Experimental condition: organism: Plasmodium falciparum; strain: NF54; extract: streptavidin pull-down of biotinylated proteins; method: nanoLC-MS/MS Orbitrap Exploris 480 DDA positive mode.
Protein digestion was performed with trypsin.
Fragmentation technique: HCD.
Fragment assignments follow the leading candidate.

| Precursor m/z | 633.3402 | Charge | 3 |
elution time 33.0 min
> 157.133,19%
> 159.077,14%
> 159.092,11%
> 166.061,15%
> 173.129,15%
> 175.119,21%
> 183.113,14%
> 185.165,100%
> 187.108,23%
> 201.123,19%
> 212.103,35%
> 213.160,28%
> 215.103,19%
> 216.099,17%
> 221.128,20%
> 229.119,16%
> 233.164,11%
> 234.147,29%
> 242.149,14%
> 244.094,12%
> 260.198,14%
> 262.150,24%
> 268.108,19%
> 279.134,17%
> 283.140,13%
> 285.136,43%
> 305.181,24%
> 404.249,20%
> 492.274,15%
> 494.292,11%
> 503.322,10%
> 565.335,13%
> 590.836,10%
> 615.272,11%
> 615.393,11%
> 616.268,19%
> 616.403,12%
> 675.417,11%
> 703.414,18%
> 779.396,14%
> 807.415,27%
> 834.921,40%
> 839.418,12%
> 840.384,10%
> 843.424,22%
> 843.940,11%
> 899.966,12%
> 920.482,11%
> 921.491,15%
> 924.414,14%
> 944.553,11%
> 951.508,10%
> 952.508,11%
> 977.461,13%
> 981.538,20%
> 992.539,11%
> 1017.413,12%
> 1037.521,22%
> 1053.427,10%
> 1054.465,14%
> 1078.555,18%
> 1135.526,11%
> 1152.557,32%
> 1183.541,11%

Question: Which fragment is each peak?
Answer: a(2) = 185.165, b(2) = 213.160, y(2) = 234.147, y(3) = 305.181, y(4) = 404.249, y(5) = 503.322, y(11) 2+ = 590.836, y(6) = 616.403, y(14) 2+ = 779.396, y(15)-NH3 2+ = 834.921, y(15) 2+ = 843.424, y(16) 2+ = 899.966, y(9) = 944.553, b(10) = 1183.541

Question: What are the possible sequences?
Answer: {"VLQDFDHVDNVLVVASK": "very strong"}

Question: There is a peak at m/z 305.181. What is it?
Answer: m/z 305.181 is assigned as y(3), that is, the last 3 residues (ASK), charge 1+.